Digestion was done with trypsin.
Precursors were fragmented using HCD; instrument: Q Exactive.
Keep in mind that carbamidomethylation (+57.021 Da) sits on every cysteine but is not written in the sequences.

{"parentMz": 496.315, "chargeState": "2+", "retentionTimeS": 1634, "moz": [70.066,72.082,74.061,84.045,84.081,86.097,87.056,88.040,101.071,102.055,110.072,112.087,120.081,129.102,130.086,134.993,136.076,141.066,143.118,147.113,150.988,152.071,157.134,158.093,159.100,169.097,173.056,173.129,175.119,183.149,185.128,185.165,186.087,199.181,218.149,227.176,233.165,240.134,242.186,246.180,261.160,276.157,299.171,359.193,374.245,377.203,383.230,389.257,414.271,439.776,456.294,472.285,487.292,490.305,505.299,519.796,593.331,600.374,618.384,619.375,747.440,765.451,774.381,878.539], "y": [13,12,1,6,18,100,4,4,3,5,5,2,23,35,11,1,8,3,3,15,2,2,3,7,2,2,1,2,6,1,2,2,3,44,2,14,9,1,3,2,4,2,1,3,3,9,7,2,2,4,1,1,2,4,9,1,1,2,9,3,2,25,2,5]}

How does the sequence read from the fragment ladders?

With m/z 496.315 and charge 2+, the precursor has a neutral mass of 990.615 Da.

y ions read from the C-terminal end; the starting point is water plus a proton (19.018):
y1 147.113: +128.095 = K
y2 276.157: +129.044 = E
y3 377.203: +101.046 = T
y4 505.299: +128.096 = K
y5 618.384: +113.085 = L/I
y6 765.451: +147.067 = F
y7 878.539: +113.088 = L/I
Difference between MH+ and the last y ion: 113.08 = L/I

b series read N-terminus first; origin at a proton (1.007):
b2 227.176: +226.169 = a mass that would fit L/I + L/I
b3 374.245: +147.069 = F

So the match is LLFLKTEK, and its mass works out to 990.611 Da. The ladders do not distinguish L from I.

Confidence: 99%
Annotation: imm. T at 74.061; imm. E-H2O at 84.045; imm. K-NH3 at 84.081; imm. L/I at 86.097; imm. E at 102.055; imm. F at 120.081; y1-H2O+ at 129.102; y1-NH3+ at 130.086; y1+ at 147.113; a2+ at 199.181; b2+ at 227.176; int. LF-CO at 233.165; int. LK at 242.186; int. LF at 261.160; y2+ at 276.157; y3-H2O+ at 359.193; b3+ at 374.245; y3+ at 377.203; y6++ at 383.230; int. FLK at 389.257; y7++ at 439.776; y4-H2O+ at 487.292; int. FLKT at 490.305; y4+ at 505.299; y5-H2O+ at 600.374; y5+ at 618.384; y6-H2O+ at 747.440; y6+ at 765.451; y7+ at 878.539